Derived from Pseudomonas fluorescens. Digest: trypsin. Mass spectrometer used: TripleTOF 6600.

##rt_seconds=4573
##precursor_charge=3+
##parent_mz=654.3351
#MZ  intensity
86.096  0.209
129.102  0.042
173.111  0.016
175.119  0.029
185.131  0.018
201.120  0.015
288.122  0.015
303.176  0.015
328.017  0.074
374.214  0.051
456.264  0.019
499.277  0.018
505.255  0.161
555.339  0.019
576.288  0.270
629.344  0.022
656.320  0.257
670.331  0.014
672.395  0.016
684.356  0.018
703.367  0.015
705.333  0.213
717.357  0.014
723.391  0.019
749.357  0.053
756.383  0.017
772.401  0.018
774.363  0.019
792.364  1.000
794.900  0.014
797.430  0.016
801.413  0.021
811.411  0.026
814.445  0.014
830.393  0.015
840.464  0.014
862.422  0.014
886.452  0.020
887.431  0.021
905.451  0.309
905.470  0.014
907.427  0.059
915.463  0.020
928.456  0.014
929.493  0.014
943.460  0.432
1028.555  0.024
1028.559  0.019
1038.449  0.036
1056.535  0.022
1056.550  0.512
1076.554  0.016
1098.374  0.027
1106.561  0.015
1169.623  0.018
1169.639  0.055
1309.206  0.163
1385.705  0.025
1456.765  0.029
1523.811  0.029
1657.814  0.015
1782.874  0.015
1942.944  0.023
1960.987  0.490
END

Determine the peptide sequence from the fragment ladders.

The precursor at m/z 654.3351 with charge 3+ has a neutral mass of 1959.983 Da.

y series, reading in from the C-terminus, initial value water plus a proton (19.018):
y1 175.119: +156.101 = R
y2 303.176: +128.057 = Q
y3 374.214: +71.038 = A
y4 505.255: +131.041 = M
y5 576.288: +71.033 = A
y6 705.333: +129.045 = E
y7 792.364: +87.031 = S
y8 905.451: +113.087 = L/I
From the last y ion up to MH+: 1055.54 = an unassigned stretch

The b series goes from the N-terminus, and its starting value is a proton (1.007):
b? 772.401: +771.394 = an unassigned stretch
b? 886.452: +114.051 = perhaps N, or G + G
b? 943.460: +57.008 = G
b? 1056.550: +113.090 = L/I
b? 1169.639: +113.089 = L/I
b? 1385.705: +216.066 = a gap that could be D + T, or E + S

From these steps alone: [771.394][114.051]GLLSEAMAQR. Leu and Ile weigh the same, so both are written L.

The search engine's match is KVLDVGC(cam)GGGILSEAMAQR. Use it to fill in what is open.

Gap 771.394 -> KVLDVGC(cam) (771.395)
Gap 114.051 -> GG (114.043)
Peptide mass: 1959.987 Da (calculated).

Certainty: 0.99
Peak annotations:
L/I immonium: 86.096
y1: 175.119
y2: 303.176
y3: 374.214
y4: 505.255
y5: 576.288
b14-H2O++: 684.356
y6: 705.333
b7: 772.401
y7-H2O: 774.363
y7: 792.364
b8-H2O: 811.411
b9: 886.452
y8-H2O: 887.431
y8: 905.451
b10: 943.460
a11: 1028.555
b11: 1056.550
b12: 1169.639
b14: 1385.705
precursor: 1960.987